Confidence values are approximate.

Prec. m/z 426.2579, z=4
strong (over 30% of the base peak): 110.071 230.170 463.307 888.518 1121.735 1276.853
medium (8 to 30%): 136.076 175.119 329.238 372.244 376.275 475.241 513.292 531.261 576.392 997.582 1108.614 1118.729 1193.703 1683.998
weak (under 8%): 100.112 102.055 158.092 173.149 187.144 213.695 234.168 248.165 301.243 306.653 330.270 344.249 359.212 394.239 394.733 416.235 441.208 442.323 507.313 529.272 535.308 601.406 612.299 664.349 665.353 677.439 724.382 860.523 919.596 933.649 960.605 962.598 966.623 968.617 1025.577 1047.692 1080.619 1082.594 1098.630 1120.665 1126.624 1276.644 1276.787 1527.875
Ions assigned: 888.518 (b4); 110.071 (imm H); 463.307 (y2); 230.170 (whole tag); 997.582 (a5); 531.261 (b3); 576.392 (y3); 376.275 (y1); 1108.614 (b6-H2O); 513.292 (b5++); 1126.624 (b6); 860.523 (a4); 1025.577 (b5); 102.055 (imm E); 677.439 (y4); 1098.630 (a6); 416.235 (b2); 359.212 (b1)
Top hit: (tmt)-EGDK(tmt)HTLSK(tmt)
Match probability: 99%
Modified residues: a TMT 6/10/11-plex tag on the N-terminus, a TMT 6/10/11-plex tag on K4 and a TMT 6/10/11-plex tag on K9
Bonds covered: 8 of 8
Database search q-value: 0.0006
Protein's organism: Homo sapiens
Observed mass: 1701.002 Da
Stretches of unproven order: none

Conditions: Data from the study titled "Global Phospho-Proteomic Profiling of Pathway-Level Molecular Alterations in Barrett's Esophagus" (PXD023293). Species: Homo sapiens. Conditions of this sample: material: esophageal biopsy; multiplexed: Barrett's esophagus, paired adjacent normal and non-Barrett's control biopsies. Digest: trypsin. Instrument used: Q Exactive HF-X. These are deconvoluted peaks, so an ion of higher charge, the precursor included, can appear at its 1+ m/z.